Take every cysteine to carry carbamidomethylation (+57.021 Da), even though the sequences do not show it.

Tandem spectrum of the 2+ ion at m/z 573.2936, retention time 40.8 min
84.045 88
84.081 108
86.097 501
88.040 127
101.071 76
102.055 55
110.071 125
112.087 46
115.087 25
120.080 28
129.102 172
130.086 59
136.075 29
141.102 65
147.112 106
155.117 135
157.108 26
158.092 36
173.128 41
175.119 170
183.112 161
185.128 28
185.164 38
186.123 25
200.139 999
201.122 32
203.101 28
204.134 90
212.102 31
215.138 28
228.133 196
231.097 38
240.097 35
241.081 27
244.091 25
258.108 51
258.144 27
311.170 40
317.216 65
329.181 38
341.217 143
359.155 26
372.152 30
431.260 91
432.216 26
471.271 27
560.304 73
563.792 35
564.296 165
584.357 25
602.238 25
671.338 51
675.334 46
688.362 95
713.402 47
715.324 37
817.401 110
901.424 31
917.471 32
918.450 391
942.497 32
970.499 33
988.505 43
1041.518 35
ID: NITEQENLGK (firm, 99%)
Chemical formula: C47H80N14O19 | Explained intensity: 66% | Backbone bonds with an ion: 8 of 9 | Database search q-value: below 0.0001 | Protein: Intraflagellar transport protein 81 homolog (Ift81, O35594) | Position in protein: 607-616 | Stretches of unproven order: N1-I2
Peak assignments:
84.05 imm. E-H2O
84.08 imm. K-NH3
86.10 imm. L/I
101.07 imm. Q
102.06 imm. E
129.10 y1-H2O+
130.09 y1-NH3+
147.11 y1+
186.12 y2-H2O+
200.14 a2+
203.10 internal TE-CO
204.13 y2+
215.14 internal IT
228.13 b2+
231.10 internal TE
240.10 internal EQ-H2O
244.09 internal EN
258.11 internal EQ
311.17 b3-H2O+
317.22 y3+
329.18 b3+
359.16 internal TEQ
372.15 internal QEN
431.26 y4+
560.30 y5+
671.34 y6-NH3+
688.36 y6+
715.32 b6+
817.40 y7+
901.42 y8-NH3+
918.45 y8+

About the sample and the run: Taxon: Mus musculus. Sample details: strain: Pkd1 flox/flox; Pax8rtTA; TetOCre; material: primary kidney cell culture; extract: anti-Anks3 immunoprecipitate, 75 kDa gel band. The peptides come from proteins digested with trypsin. Source instrument: Q Exactive Plus.